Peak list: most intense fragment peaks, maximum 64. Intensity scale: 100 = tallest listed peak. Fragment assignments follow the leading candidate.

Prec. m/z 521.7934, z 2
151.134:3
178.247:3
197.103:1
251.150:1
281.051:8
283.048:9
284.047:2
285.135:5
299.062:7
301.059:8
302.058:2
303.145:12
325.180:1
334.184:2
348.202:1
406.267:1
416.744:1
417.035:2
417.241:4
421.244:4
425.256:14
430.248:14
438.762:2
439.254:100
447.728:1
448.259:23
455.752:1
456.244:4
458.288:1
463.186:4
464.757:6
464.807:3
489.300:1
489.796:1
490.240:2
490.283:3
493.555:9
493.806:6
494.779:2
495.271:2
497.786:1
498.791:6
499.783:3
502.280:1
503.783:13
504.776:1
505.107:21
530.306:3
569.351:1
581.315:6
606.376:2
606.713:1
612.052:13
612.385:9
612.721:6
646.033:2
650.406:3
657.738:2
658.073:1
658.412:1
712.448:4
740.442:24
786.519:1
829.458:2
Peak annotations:
| m/z | ion |
|---|---|
| 303.145 | y2 |
| 829.458 | y7 |
| 530.306 | b5 |
| 740.442 | b7 |
| 439.254 | b8(2+) |
| 285.135 | y2-H2O |
| 495.271 | y4-H2O |
| 197.103 | b2-NH3 |
| 430.248 | b8-H2O(2+) |
| 712.448 | a7 |
| 348.202 | PLH internal |
Shortlist:
1. GRKSTPLHF - firm
Mods: none | Precursor error: +0.3 ppm | Explained intensity: 41% | From protein: Poly [ADP-ribose] polymerase tankyrase-2 (TNKS2, Q9H2K2) | Residues: 56-64 | Observed mass: 1041.572 Da

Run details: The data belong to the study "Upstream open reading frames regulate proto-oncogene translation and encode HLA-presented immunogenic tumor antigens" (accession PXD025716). Sampled organism(s): Homo sapiens. A protease was not used on the sample before the peptides were measured. Tandem mass spectra were obtained by CID.